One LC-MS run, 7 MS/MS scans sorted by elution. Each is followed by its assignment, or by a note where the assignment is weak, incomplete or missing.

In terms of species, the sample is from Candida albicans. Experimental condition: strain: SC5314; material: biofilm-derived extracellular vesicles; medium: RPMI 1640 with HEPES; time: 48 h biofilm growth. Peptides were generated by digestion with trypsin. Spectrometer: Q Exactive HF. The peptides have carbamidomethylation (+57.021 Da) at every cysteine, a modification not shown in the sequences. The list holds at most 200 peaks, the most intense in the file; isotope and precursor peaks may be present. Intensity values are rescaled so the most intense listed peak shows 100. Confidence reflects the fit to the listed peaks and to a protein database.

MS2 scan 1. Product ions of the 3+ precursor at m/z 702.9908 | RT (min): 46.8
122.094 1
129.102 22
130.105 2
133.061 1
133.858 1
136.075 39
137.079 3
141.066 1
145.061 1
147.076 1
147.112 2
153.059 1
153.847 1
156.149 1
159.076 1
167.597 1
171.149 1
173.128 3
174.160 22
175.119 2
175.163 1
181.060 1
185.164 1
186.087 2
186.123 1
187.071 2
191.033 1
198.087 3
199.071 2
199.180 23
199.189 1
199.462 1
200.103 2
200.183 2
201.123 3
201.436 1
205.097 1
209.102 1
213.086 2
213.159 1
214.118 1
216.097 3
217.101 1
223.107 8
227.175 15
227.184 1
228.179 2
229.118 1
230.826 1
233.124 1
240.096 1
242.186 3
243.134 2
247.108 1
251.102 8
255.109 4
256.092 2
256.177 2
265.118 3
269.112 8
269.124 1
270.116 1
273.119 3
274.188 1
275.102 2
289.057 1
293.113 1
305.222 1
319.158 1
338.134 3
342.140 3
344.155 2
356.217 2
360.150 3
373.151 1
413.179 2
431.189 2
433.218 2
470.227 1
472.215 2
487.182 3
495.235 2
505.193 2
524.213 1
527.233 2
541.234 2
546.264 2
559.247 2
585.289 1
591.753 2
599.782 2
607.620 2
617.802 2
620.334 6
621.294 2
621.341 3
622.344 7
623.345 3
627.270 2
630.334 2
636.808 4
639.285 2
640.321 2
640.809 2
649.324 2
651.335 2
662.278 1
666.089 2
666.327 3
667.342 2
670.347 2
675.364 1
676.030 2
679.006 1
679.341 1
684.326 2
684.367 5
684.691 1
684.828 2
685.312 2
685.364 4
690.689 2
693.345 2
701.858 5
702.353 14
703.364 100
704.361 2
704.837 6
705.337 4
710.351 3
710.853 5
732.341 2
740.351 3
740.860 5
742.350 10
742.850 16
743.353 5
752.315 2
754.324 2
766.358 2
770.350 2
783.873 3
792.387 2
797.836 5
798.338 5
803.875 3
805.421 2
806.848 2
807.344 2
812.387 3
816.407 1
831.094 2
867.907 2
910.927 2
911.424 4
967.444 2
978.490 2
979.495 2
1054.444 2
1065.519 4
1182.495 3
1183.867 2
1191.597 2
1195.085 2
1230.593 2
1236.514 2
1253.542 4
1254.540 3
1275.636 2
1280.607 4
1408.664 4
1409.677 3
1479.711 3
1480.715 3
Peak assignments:
136.075: imm Y
199.180: a2
227.175: b2
251.102: y2-H2O
269.112: y2
704.837: b13 2+
911.424: b18-NH3 2+
1065.519: b10
1280.607: b12
255.109: SGQ-H2O internal
705.337: b13 2+ M+1
1408.664: b13
198.087: ASG-H2O internal
338.134: y3-H2O
783.873: b15 2+
216.097: ASG internal
1480.715: b14 M+1
137.079: imm Y M+1
273.119: SGQ internal
1409.677: b13 M+1
360.150: SGQS internal
803.875: b16-NH3 2+
812.387: b16 2+
740.351: b14 2+
1479.711: b14
640.809: b12 2+
356.217: b3
344.155: SQQ internal
910.927: b18-H2O 2+
978.490: b9
979.495: b9 M+1
867.907: b17-NH3 2+
228.179: b2 M+1
431.189: SSQQ internal
270.116: y2 M+1
217.101: ASG internal M+1
Rank 1: LLEGEDAHLSSQQASGQSYS
Certainty: 99%
Molecular formula: C87H135N25O36
Mass error: +0.2 ppm
Explained intensity: 29%

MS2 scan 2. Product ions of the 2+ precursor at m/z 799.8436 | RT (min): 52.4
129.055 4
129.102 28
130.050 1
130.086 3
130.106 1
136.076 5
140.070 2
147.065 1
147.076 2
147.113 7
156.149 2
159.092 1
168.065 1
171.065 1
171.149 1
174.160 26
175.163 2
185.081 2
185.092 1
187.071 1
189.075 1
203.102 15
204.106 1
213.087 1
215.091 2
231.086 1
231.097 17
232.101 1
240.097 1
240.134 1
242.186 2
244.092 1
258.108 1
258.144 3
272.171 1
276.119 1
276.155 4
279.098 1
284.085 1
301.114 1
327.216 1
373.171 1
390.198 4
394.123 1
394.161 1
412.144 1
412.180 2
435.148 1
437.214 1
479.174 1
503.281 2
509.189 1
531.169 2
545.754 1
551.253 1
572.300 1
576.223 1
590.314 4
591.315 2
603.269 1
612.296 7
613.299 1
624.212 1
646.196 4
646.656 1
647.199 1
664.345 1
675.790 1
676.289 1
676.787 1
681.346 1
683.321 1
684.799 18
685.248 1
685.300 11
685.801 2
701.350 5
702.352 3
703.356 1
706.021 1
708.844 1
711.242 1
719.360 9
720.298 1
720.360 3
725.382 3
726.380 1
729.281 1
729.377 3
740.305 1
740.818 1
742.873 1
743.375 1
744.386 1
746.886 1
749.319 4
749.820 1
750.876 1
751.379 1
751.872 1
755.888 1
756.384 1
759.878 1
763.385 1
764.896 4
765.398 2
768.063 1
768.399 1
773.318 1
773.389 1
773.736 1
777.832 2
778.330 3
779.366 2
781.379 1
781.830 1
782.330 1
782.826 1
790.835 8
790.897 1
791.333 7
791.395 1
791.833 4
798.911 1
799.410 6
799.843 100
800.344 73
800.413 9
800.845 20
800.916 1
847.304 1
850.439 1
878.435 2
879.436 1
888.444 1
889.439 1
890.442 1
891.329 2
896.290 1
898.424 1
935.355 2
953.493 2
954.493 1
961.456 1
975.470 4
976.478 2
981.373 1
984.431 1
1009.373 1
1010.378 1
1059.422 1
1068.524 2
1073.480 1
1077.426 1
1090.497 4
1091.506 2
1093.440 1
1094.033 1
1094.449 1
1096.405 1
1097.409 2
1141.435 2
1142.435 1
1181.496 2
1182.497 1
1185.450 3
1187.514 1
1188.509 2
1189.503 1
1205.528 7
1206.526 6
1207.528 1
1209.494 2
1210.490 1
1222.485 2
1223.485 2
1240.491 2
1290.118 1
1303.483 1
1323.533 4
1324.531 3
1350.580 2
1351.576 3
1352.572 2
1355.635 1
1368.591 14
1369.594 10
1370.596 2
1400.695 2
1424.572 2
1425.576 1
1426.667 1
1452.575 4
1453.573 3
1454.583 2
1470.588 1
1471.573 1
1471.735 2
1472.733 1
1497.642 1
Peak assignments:
799.843: parent 2+
800.344: parent 2+ M+1
129.102: y1-H2O
800.845: parent 2+ M+2
684.799: y11 2+
231.097: b2
203.102: a2
1368.591: y11
685.300: y11 2+ M+1
1369.594: y11 M+1
790.835: parent-H2O 2+
1205.528: y10
791.333: parent-H2O 2+ M+1
147.113: y1
1206.526: y10 M+1
136.076: imm Y
1452.575: b12
1323.533: b11
1090.497: y9
646.196: b5
590.314: y5
791.833: parent-H2O 2+ M+2
276.155: y2
390.198: y3
749.319: y12 2+
1351.576: y11-NH3
258.144: y2-H2O
1453.573: b12 M+1
1324.531: b11 M+1
130.086: y1-NH3
1424.572: a12
685.801: y11 2+ M+2
1370.596: y11 M+2
1188.509: y10-NH3
1352.572: y11-NH3 M+1
591.315: y5 M+1
1091.506: y9 M+1
953.493: y8
1181.496: a10
1209.494: b10
1350.580: y11-H2O
503.281: y4
1454.583: b12 M+2
232.101: b2 M+1
749.820: y12 2+ M+1
1009.373: b8
130.106: y1-H2O M+1
1182.497: a10 M+1
676.289: y11-NH3 2+
373.171: y3-NH3
204.106: a2 M+1
244.092: NE internal
1210.490: b10 M+1
1189.503: y10-NH3 M+1
545.754: y9 2+
1096.405: b9
954.493: y8 M+1
896.290: b7
1497.642: y12
1187.514: y10-H2O
1073.480: y9-NH3
279.098: YD internal
603.269: y10 2+
213.087: b2-H2O
981.373: a8
675.790: y11-H2O 2+
572.300: y5-H2O
394.161: b3
647.199: b5 M+1
1425.576: a12 M+1
509.189: b4
1010.378: b8 M+1
1207.528: y10 M+2
676.787: y11-NH3 2+ M+1
Rank 1: TEYDDSYISLNEK and a sodium ion in place of a proton (+21.982 Da), position not fixed by the fragments
Certainty: 90%

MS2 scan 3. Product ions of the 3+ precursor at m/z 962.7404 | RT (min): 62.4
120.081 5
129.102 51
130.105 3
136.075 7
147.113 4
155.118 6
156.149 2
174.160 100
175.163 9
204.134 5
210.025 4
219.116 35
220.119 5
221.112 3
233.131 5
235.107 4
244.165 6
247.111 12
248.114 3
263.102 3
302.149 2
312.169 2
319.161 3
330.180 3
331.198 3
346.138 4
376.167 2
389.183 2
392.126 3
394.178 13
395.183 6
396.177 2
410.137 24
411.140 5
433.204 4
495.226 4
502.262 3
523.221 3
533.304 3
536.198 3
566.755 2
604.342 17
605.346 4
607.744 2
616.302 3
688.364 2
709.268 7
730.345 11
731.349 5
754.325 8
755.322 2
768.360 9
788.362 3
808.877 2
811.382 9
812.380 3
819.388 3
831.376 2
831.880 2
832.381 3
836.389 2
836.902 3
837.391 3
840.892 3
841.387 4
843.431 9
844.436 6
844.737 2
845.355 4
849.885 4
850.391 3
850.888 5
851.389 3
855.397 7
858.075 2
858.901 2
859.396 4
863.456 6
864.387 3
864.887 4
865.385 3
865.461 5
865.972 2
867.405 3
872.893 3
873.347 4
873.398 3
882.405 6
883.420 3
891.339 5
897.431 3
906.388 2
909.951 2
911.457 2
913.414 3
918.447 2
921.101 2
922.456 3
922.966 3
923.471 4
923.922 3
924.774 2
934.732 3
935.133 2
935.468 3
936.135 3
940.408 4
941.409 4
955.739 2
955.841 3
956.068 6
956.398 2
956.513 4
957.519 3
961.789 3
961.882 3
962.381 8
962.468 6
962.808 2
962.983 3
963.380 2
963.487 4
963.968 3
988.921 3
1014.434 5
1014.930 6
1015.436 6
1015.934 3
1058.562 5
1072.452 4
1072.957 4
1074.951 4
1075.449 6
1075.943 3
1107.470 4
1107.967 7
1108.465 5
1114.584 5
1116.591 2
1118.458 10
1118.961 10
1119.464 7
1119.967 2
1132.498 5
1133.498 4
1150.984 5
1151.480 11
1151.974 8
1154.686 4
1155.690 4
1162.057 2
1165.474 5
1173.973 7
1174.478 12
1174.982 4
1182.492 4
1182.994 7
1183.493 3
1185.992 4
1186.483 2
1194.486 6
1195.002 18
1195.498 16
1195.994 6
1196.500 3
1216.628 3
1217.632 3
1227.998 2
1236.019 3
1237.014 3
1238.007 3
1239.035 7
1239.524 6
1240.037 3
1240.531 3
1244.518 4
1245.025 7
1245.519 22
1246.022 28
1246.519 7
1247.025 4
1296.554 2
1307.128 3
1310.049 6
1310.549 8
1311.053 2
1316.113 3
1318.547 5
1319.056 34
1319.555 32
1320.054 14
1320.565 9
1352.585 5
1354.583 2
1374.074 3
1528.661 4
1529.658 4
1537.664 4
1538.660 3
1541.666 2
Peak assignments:
129.102: y1-H2O
410.137: b3
1174.478: y22-NH3 2+ M+1
1118.458: y21 2+
1118.961: y21 2+ M+1
768.360: y7
136.075: imm Y
1239.035: y23 2+
1119.464: y21 2+ M+2
855.397: y8
1182.994: y22 2+ M+1
1173.973: y22-NH3 2+
1075.449: y20 2+ M+1
1352.585: y13
1132.498: y11
411.140: b3 M+1
120.081: imm F
204.134: y2
1537.664: y15
1133.498: y11 M+1
147.113: y1
1174.982: y22-NH3 2+ M+2
235.107: a2
346.138: b3-CH4SO
1074.951: y20 2+
1182.492: y22 2+
495.226: a4
433.204: y4
263.102: b2
319.161: y3
130.105: y1-H2O M+1
392.126: b3-H2O
523.221: b4
988.921: y18 2+
1538.660: y15 M+1
1075.943: y20 2+ M+2
1183.493: y22 2+ M+2
837.391: y8-H2O
376.167: y7-NH3 2+
906.388: y17-H2O 2+
1119.967: y21 2+ M+3
566.755: y11 2+
Rank 1: DFM(ox)IQSGDFEYGQGYGGYSPTHNN(deam)GK
Certainty: 98%
Molecular formula: C126H172N32O45S
Mass error: +4.1 ppm
Explained intensity: 23%

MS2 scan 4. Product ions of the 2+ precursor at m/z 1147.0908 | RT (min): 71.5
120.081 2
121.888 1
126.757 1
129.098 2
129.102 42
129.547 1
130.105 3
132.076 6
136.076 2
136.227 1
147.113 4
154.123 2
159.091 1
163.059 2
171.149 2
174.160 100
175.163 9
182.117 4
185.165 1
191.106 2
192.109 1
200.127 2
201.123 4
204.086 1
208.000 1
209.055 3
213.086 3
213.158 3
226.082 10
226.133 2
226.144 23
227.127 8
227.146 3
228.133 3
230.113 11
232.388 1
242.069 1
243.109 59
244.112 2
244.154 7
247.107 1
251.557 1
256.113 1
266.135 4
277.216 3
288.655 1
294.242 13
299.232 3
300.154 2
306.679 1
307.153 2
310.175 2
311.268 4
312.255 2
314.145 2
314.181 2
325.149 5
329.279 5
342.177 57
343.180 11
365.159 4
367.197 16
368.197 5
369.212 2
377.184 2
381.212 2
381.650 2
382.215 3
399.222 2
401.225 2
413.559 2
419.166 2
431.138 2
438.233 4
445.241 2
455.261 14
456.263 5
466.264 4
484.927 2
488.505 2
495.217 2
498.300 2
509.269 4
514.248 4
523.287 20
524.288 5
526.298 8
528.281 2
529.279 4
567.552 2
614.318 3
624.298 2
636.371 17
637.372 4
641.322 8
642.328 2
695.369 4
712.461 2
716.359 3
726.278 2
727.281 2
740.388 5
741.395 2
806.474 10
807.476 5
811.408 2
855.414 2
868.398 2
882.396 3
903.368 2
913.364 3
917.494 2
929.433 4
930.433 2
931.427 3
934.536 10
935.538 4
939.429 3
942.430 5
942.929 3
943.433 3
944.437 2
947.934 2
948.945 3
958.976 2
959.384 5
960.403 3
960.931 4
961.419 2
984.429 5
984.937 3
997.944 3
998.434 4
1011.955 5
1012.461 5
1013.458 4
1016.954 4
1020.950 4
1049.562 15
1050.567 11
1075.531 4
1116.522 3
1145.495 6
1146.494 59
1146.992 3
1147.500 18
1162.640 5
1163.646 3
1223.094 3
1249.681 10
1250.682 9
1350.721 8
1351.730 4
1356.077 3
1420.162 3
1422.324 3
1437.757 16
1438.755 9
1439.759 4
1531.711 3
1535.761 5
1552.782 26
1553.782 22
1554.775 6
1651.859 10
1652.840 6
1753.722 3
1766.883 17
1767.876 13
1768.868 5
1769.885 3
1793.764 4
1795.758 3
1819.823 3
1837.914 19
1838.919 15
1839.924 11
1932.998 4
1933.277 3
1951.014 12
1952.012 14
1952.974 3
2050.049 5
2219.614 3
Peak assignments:
243.109: b2
342.177: b3
129.102: y1-H2O
1552.782: y15
1553.782: y15 M+1
523.287: y5
1837.914: y18
636.371: y6
1766.883: y17
367.197: y3
1437.757: y14
1049.562: y10
1838.919: y18 M+1
455.261: b4
1952.012: y19 M+1
1767.876: y17 M+1
1951.014: y19
1839.924: y18 M+2
1050.567: y10 M+1
343.180: b3 M+1
934.536: y9
1651.859: y16
226.082: b2-NH3
806.474: y8
1249.681: y12
1250.682: y12 M+1
1438.755: y14 M+1
1350.721: y13
526.298: b5
641.322: b6
1554.775: y15 M+2
524.288: y5 M+1
368.197: y3 M+1
740.388: b7
1162.640: y11
807.476: y8 M+1
1535.761: y15-NH3
1768.868: y17 M+2
2050.049: y20
456.263: b4 M+1
325.149: b3-NH3
509.269: b5-NH3
438.233: b4-NH3
1351.730: y13 M+1
147.113: y1
1932.998: y19-H2O
466.264: y4
201.123: SI internal
935.538: y9 M+1
1439.759: y14 M+2
637.372: y6 M+1
1163.646: y11 M+1
228.133: QV internal
130.105: y1-H2O M+1
1769.885: y17 M+3
213.158: VL internal
624.298: b6-NH3
741.395: b7 M+1
300.154: LAD internal
855.414: b8
244.112: b2 M+1
399.222: VLAD internal
314.181: a3
642.328: b6 M+1
498.300: a5
136.076: imm Y
377.184: GVGY internal
310.175: y2
185.165: VL-CO internal
Rank 1: NQVLADVDSTSIDQGILGVGYK at M+1
Certainty: 99%
Molecular formula: C99H162N26O36
Explained intensity: 55%

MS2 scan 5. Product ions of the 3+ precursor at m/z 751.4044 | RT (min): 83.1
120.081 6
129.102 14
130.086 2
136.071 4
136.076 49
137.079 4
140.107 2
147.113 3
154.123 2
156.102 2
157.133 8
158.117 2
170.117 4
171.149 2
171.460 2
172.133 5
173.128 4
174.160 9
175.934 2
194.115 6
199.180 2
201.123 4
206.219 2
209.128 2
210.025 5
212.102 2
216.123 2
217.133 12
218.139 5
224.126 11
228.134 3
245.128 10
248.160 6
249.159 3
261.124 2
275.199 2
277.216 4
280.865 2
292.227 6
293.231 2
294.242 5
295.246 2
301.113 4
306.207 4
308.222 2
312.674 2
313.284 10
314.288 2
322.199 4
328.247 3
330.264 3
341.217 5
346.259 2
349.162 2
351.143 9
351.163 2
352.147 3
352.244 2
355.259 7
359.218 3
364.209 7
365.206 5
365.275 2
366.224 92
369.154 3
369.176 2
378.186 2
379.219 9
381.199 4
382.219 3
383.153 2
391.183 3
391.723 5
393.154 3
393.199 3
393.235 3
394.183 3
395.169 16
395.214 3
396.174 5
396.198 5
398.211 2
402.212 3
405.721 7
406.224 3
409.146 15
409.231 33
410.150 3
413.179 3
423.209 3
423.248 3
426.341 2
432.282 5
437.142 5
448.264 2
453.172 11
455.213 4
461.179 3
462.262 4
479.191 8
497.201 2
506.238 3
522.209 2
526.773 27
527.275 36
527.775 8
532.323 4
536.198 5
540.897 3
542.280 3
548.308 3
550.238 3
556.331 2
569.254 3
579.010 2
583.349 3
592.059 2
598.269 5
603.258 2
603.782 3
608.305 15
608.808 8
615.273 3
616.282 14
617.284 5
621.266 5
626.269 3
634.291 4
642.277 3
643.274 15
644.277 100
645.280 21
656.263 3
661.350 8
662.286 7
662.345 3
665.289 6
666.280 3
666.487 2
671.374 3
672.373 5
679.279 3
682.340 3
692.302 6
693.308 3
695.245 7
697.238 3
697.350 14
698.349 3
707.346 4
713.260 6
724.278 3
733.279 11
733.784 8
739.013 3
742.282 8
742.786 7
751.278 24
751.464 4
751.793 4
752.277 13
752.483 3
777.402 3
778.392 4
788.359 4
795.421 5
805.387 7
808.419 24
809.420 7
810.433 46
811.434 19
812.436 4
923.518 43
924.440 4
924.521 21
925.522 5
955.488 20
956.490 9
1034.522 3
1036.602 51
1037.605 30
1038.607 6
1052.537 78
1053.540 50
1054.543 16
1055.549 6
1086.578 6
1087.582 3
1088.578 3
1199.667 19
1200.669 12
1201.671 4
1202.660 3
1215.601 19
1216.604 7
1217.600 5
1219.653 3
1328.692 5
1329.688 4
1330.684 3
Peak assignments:
1052.537: y9
1036.602: b9
1053.540: y9 M+1
136.076: imm Y
810.433: b7
923.518: b8
527.275: y9 2+ M+1
1037.605: b9 M+1
526.773: y9 2+
808.419: y7
924.521: b8 M+1
955.488: y8
1199.667: b10
811.434: b7 M+1
1215.601: y10
1054.543: y9 M+2
608.305: y10 2+
697.350: b6
129.102: y1-H2O
1200.669: b10 M+1
956.490: y8 M+1
527.775: y9 2+ M+2
608.808: y10 2+ M+1
661.350: y6
1216.604: y10 M+1
405.721: b7 2+
809.420: y7 M+1
120.081: imm F
1038.607: b9 M+2
1055.549: y9 M+3
692.302: PFFNDA internal
248.160: y2
925.522: b8 M+2
1328.692: y11
341.217: NLL internal
432.282: y4
1217.600: y10 M+2
396.198: y7-NH3 2+
621.266: PFFND internal
1201.671: b10 M+2
462.262: b8 2+
301.113: NDA internal
812.436: b7 M+2
1329.688: y11 M+1
455.213: PDLE internal
137.079: imm Y M+1
1330.684: y11 M+2
406.224: b7 2+ M+1
569.254: PDLEN internal
1034.522: y9-H2O
693.308: PFFNDA internal M+1
506.238: PFFN internal
698.349: b6 M+1
682.340: PDLENL internal
147.113: y1
130.086: y1-NH3
209.128: b2-NH3
Rank 1: KPDLENLLLYPFFNDAITK at M+1
Certainty: 99%
Molecular formula: C107H163N23O30
Explained intensity: 47%

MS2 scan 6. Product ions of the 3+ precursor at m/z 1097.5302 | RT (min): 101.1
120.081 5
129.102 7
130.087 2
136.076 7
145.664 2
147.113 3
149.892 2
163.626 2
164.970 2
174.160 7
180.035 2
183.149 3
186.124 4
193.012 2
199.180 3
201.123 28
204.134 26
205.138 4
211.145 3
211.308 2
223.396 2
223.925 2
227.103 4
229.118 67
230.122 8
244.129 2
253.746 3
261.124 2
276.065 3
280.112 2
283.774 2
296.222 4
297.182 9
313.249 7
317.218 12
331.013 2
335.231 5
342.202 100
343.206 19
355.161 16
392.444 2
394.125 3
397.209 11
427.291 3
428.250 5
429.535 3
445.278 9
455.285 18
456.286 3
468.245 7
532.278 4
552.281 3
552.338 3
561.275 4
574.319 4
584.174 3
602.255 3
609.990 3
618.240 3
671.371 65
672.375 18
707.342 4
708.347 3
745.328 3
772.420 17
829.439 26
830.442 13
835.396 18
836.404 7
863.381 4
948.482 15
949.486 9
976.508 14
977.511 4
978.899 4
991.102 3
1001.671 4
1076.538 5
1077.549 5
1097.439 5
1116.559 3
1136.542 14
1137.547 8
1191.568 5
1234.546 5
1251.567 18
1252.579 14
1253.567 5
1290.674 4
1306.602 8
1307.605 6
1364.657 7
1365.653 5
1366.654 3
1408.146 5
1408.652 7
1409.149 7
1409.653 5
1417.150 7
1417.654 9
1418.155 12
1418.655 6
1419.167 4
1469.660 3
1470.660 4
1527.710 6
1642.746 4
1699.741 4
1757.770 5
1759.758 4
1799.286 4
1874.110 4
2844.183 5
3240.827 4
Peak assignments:
342.202: b3
229.118: b2
671.371: y6
201.123: a2
829.439: y8
204.134: y2
343.206: b3 M+1
672.375: y6 M+1
455.285: b4
1251.567: y11
772.420: y7
355.161: PEQ internal
1136.542: y10
1252.579: y11 M+1
976.508: y9
830.442: y8 M+1
317.218: y3
1418.155: y24 2+ M+2
397.209: PLGE internal
1417.654: y24 2+ M+1
445.278: y4
230.122: b2 M+1
1137.547: y10 M+1
136.076: imm Y
1408.652: y24-H2O 2+ M+1
1409.149: y24-H2O 2+ M+2
1364.657: y12
1417.150: y24 2+
468.245: PEQI internal
129.102: y1-H2O
1418.655: y24 2+ M+3
1527.710: y13
120.081: imm F
1408.146: y24-H2O 2+
1234.546: y11-NH3
1409.653: y24-H2O 2+ M+3
1365.653: y12 M+1
428.250: y4-NH3
1757.770: y15
574.319: y5
205.138: y2 M+1
227.103: PE internal
707.342: PLGEYF internal
1642.746: y14
977.511: y9 M+1
186.124: y2-H2O
552.338: b5
276.065: DC internal
1366.654: y12 M+2
427.291: a4
183.149: IP-CO internal
394.125: DDY internal
708.347: PLGEYF internal M+1
147.113: y1
456.286: b4 M+1
552.281: YFQI internal
211.145: IP internal
130.087: y1-NH3
Rank 1: DILIPLGEYFQIQDDYLDCFGTPEQIGK at M+3
Certainty: 50%
Other contenders: DILIPLGEYFQ(deam)IQDDYLDCFGTPEQIGK at M+2 (40%)
The 1 Da shift has two readings: isotope or deamidation.

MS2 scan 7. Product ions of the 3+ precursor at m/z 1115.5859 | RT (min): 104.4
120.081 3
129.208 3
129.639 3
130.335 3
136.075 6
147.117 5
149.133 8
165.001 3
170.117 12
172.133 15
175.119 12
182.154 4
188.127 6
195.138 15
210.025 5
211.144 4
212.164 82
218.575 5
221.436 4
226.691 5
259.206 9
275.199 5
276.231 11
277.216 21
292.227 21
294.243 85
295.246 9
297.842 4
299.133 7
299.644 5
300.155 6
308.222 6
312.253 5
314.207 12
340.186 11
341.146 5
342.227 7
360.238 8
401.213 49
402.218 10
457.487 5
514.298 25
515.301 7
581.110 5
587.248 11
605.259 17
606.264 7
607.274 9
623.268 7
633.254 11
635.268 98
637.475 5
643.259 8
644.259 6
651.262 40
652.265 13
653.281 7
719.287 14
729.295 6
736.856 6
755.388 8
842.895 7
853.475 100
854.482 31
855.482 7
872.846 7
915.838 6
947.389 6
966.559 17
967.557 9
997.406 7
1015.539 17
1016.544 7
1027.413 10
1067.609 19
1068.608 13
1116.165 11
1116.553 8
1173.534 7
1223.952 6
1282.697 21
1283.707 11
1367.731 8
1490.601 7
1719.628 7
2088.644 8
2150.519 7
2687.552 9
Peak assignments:
853.475: y7
401.213: y3
854.482: y7 M+1
514.298: y4
1282.697: y11
1067.609: y9
966.559: y8
1015.539: b10
1068.608: y9 M+1
314.207: b3
175.119: y1
1283.707: y11 M+1
340.186: LPE internal
402.218: y3 M+1
967.557: y8 M+1
755.388: b8
1016.544: b10 M+1
855.482: y7 M+2
515.301: y4 M+1
300.155: LDA internal
136.075: imm Y
341.146: PGGE internal
120.081: imm F
Rank 1: LVTPGGETFIDQLDALDYLSQTLPELLPER at M+1
Certainty: 90%
Molecular formula: C151H239N35O50
Explained intensity: 34%